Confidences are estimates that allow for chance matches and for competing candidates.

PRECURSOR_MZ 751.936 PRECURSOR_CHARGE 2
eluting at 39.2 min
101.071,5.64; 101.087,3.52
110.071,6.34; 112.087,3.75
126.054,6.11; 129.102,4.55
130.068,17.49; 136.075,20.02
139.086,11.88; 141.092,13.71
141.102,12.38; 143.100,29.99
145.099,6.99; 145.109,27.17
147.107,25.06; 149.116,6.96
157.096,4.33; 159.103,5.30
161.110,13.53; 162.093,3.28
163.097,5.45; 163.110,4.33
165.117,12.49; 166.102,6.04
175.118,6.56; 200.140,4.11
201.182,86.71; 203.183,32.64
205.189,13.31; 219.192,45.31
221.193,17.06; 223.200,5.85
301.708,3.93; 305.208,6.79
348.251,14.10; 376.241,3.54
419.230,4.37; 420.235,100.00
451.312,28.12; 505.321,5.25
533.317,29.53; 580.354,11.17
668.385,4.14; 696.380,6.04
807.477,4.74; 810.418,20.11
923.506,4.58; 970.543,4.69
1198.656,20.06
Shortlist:
* [+304.2054]-DIYNIEK[+304.2054] | firm, 99%
Mods: an iTRAQ 8-plex tag on the N-terminus and an iTRAQ 8-plex tag on K7
Formula: C54[13C]14H111N15[15N]2O20
Calculated mass: 1501.8602 Da
Bonds covered: 6 of 6
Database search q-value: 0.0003
Species: Drosophila melanogaster
Precursor neutral mass: 1501.857 Da
Annotated peaks:
mz,ion
136.075,imm. Y
305.208,whole tag
420.235,b(1)
451.312,y(1)
505.321,a(2)
533.317,b(2)
580.354,y(2)
668.385,a(3)
696.380,b(3)
807.477,y(4)
810.418,b(4)
923.506,b(5)
970.543,y(5)

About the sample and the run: Species of origin: Drosophila melanogaster. Sample conditions: material: male reproductive system (testis, accessory gland, ejaculatory duct, ejaculatory bulb); extract: TiO2 phosphopeptide enrichment; mixed conditions: Wolbachia wMel-infected and uninfected males, 3 replicates each. Protease used: trypsin. These are HCD spectra acquired on Q Exactive HF.